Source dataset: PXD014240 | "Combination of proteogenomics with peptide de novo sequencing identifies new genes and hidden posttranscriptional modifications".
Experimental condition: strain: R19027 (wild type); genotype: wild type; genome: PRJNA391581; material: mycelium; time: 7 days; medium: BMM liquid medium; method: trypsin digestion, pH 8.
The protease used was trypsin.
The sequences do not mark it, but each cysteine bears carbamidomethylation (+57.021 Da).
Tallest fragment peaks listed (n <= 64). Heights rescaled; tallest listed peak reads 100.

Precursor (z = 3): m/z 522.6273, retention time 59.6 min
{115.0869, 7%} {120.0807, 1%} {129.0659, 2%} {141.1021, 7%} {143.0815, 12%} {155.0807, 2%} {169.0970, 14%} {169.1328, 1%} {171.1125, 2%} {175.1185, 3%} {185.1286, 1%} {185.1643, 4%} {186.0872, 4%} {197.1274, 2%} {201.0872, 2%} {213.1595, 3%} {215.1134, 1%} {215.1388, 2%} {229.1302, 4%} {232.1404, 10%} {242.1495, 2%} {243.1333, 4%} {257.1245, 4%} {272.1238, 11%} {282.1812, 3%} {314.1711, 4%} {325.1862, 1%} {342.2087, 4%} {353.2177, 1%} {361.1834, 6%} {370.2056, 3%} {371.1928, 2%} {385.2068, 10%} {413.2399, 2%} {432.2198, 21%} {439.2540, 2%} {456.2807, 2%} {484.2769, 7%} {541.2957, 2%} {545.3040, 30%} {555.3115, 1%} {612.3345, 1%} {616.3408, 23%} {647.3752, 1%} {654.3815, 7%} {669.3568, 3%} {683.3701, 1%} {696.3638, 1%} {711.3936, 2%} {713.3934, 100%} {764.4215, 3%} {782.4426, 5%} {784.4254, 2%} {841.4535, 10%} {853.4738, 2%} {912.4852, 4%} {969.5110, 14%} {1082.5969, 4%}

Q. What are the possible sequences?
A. {"AAELVLGAGAPAIAEGR": "almost certain"}

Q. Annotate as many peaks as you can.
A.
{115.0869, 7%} [a2] {120.0807, 1%} [?] {129.0659, 2%} [int. GA] {141.1021, 7%} [int. AP-28] {143.0815, 12%} [b2] {155.0807, 2%} [?] {169.0970, 14%} [int. AP] {169.1328, 1%} [?] {171.1125, 2%} [int. LG] {175.1185, 3%} [y1] {185.1286, 1%} [int. AI] {185.1643, 4%} [int. LV-28] {186.0872, 4%} [int. GAG] {197.1274, 2%} [?] {201.0872, 2%} [int. AE] {213.1595, 3%} [int. LV] {215.1134, 1%} [y2-17] {215.1388, 2%} [int. EL-28] {229.1302, 4%} [?] {232.1404, 10%} [y2] {242.1495, 2%} [int. LGA] {243.1333, 4%} [int. EL] {257.1245, 4%} [int. GAGA] {272.1238, 11%} [b3] {282.1812, 3%} [int. PAI] {314.1711, 4%} [int. AEL] {325.1862, 1%} [?] {342.2087, 4%} [?] {353.2177, 1%} [int. APAI] {361.1834, 6%} [y3] {370.2056, 3%} [?] {371.1928, 2%} [int. IAEG] {385.2068, 10%} [b4] {413.2399, 2%} [int. AELV] {432.2198, 21%} [y4] {439.2540, 2%} [?] {456.2807, 2%} [a5] {484.2769, 7%} [b5] {541.2957, 2%} [?] {545.3040, 30%} [y5] {555.3115, 1%} [?] {612.3345, 1%} [?] {616.3408, 23%} [y6] {647.3752, 1%} [?] {654.3815, 7%} [b7] {669.3568, 3%} [?] {683.3701, 1%} [?] {696.3638, 1%} [y7-17] {711.3936, 2%} [?] {713.3934, 100%} [y7] {764.4215, 3%} [b9-18] {782.4426, 5%} [b9] {784.4254, 2%} [y8] {841.4535, 10%} [y9] {853.4738, 2%} [b10] {912.4852, 4%} [y10] {969.5110, 14%} [y11] {1082.5969, 4%} [y12]

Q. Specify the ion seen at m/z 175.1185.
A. The peak at m/z 175.1185 belongs to y1, i.e. the last residue (R), charge 1+.